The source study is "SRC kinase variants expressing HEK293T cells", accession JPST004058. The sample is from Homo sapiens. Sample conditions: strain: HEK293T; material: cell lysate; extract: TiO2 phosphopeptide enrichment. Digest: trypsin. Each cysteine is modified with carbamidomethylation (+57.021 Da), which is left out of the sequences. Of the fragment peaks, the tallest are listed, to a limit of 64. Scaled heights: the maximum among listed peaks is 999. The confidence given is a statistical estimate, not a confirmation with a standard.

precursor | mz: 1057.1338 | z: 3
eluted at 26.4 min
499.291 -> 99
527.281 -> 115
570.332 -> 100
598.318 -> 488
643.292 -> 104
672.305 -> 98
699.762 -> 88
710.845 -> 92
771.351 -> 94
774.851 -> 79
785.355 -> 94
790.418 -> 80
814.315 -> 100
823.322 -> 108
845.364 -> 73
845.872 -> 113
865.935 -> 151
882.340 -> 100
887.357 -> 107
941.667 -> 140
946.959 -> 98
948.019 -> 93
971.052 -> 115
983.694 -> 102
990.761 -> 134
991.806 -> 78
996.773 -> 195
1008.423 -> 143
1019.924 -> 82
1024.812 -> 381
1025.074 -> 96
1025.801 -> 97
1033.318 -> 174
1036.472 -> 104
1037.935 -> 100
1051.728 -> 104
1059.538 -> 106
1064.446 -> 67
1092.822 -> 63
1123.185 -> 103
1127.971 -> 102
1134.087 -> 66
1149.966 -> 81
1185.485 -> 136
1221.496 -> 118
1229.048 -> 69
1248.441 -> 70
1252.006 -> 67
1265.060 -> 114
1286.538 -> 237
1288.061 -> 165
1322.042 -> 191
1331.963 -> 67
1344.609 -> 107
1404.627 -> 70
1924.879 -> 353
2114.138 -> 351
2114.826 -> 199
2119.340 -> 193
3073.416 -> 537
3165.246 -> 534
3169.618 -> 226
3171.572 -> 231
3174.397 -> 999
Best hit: SPQTLAPVGEDAM[Oxidation]KT[Phospho]PS[Phospho]PAAEDAREPEAK
Assignment confidence: toss-up
Neutral mass: 3168.380 Da
Peak labels: y18++ 1037.935, y23++ 1286.538, y24++ 1322.042, b5 527.281, b6 598.318, b21++ 1127.971, b22++ 1185.485, a5 499.291